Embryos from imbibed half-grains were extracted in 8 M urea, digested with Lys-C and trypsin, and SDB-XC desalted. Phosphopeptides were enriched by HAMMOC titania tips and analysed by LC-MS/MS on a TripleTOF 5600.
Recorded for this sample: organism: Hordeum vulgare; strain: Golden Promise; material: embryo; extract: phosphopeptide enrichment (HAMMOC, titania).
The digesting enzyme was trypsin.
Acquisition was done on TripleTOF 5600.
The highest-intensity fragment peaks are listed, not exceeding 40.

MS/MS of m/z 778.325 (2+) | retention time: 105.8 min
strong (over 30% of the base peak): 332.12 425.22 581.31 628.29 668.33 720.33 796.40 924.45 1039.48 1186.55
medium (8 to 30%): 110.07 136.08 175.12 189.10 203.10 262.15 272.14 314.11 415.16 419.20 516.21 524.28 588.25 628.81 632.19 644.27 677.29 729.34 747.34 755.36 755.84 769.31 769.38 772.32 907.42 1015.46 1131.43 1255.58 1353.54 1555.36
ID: TTS[Phospho]FDQQSGVYSR
Match probability: 0.99
Next best: none in contention
Modified residues: phosphorylation on S3
Molecular formula: C62H95N18O27P
Bonds covered: 11 of 12
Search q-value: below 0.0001
Neutral mass: 1554.635 Da
Order taken from the database: none
Ion assignments: 175.12 [y1], 203.10 [b2], 262.15 [y2], 419.20 [b4-H3PO4], 425.22 [y3], 524.28 [y4], 581.31 [y5], 628.29 [y11-H3PO4 2+], 632.19 [b5], 668.33 [y6], 729.34 [precursor-H3PO4 2+], 769.31 [precursor-H2O 2+], 796.40 [y7], 907.42 [y8-NH3], 924.45 [y8], 1039.48 [y9], 1131.43 [b10], 1186.55 [y10], 1255.58 [y11-H3PO4], 1353.54 [y11]